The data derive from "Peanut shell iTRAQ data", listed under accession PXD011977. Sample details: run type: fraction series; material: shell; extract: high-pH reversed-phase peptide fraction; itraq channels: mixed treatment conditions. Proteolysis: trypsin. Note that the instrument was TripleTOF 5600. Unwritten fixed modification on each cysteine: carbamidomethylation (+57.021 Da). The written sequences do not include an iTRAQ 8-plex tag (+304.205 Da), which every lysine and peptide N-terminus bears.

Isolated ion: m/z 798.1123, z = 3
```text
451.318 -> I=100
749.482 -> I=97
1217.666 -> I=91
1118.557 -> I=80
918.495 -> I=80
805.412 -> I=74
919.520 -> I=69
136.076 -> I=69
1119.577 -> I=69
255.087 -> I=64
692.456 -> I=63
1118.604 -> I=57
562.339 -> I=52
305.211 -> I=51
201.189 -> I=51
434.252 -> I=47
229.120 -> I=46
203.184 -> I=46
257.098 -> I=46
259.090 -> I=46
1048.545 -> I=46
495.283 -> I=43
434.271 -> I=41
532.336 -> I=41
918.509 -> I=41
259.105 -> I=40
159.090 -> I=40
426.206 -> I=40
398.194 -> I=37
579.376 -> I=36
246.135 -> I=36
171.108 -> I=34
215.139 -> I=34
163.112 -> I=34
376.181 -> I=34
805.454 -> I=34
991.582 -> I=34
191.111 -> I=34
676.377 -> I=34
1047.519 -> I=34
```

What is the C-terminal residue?
K, lysine.

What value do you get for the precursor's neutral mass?
Mass (neutral) 2391.315 Da, computed as (m/z − 1.00728) × 3.

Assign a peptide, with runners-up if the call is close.
ELEELEAVLAELGLQK 0.99

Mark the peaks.
451.318: y1; 579.376: y2; 692.456: y3; 749.482: y4; 434.252: b1; 676.377: b3; 805.412: b4; 918.509: b5; 1118.604: b7; 1217.666: b8; 562.339: y2-NH3; 305.211: intact tag

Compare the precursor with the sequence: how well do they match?
-23.9 ppm, based on a calculated m/z of 798.1313.

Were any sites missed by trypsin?
Count: 0.

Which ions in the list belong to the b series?
b1, b3, b4, b5, b7 and b8.

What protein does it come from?
Uncharacterized protein (Ahy_B03g065575, A0A445A220), residues 55 to 70; number of other genes with the same peptide: 1.